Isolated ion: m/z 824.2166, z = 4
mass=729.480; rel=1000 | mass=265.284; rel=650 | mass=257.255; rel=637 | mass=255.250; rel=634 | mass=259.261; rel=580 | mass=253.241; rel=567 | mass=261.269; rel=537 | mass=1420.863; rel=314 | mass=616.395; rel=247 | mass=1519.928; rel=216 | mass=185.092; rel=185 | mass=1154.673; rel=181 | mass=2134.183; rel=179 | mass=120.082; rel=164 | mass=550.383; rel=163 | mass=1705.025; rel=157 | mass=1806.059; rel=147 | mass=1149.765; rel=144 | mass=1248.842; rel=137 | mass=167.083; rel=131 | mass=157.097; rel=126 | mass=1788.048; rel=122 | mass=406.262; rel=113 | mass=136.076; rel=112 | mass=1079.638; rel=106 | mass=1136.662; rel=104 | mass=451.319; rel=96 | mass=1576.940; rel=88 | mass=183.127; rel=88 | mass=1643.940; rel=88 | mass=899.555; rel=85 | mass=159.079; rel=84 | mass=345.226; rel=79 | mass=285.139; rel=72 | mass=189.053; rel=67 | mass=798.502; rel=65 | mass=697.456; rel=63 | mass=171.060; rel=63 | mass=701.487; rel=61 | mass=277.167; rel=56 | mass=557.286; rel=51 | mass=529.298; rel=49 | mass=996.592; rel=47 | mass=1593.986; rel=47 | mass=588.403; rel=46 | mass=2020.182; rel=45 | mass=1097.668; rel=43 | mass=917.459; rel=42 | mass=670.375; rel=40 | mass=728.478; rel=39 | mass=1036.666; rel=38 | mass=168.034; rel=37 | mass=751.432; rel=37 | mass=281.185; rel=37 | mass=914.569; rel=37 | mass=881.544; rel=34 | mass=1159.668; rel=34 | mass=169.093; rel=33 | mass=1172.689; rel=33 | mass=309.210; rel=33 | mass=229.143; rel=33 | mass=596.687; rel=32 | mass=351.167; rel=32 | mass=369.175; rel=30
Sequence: [TMTpro]-GK[TMTpro]EILVGDVGQTVDDPYTTFVK[TMTpro]
Probability correct: 0.99
Modifications: a TMTpro tag on the N-terminus, a TMTpro tag on K2 and a TMTpro tag on K22 | Chemical formula: C131[13C]21H244N28[15N]6O45 | Calculated monoisotopic mass: 3292.8376 Da | Precursor mass error: -0.1 ppm | Intensity explained: 24% | Bond coverage: 14 of 21 | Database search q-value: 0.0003 | Protein match: Cofilin 1, non-muscle (Cfl1, A0A8C2MXJ7) | Position in protein: 53-74 | Observed mass: 3292.837 Da | Specificity: one end was not made by the enzyme
Fragment ions:
- imm(F), 120.082
- imm(Y), 136.076
- y1, 451.319
- y2, 550.383
- b6-NH3++, 616.395
- y3, 697.456
- y4, 798.502
- y5-H2O, 881.544
- y5, 899.555
- b4, 1036.666
- b5, 1149.765
- y7, 1159.668
- b8, 1420.863
- b9, 1519.928
- b10, 1576.940
- b11, 1705.025
- b12-H2O, 1788.048
- b12, 1806.059
- b14, 2020.182

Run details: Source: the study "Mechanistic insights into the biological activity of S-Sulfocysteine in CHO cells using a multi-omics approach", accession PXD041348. This one is from Cricetulus griseus. Sample details: run type: fraction series; strain: CHO-K1 GS; material: cells; extract: tryptic peptides, high pH reversed-phase fraction; fraction: fraction 3. The digestion used trypsin. Spectra from timsTOF Pro.